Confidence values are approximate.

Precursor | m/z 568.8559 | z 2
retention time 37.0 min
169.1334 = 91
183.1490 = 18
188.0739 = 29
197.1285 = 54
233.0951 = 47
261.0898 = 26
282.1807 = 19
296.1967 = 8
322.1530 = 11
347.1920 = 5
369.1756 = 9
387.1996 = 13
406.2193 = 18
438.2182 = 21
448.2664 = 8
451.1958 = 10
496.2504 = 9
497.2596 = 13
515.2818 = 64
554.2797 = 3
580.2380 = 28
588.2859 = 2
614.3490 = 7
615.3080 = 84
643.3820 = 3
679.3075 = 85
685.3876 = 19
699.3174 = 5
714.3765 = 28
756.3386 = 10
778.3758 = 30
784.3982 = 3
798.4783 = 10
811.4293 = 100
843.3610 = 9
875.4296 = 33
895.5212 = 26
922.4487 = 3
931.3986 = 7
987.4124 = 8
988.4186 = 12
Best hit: IKPLAVPAAEK
Confidence: 90%
PTMs: none; Molecular formula: C53H93N13O14; Monoisotopic mass: 1135.6965 Da; Precursor error: +0.7 ppm; Explained intensity: 14%; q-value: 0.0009; Observed mass: 1135.697 Da; Cleavage: one end was not made by the enzyme; Order not shown by the fragments: I1-K2, P7-A8, A9-K11
Matched peaks:
347.1920,y3
448.2664,y9++
515.2818,y5
614.3490,y6
685.3876,y7
798.4783,y8
895.5212,y9

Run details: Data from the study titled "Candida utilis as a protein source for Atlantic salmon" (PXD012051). The sample derives from Salmo salar. Recorded for this sample: material: blood plasma. Protein digestion was performed with trypsin. Data were collected on Q Exactive.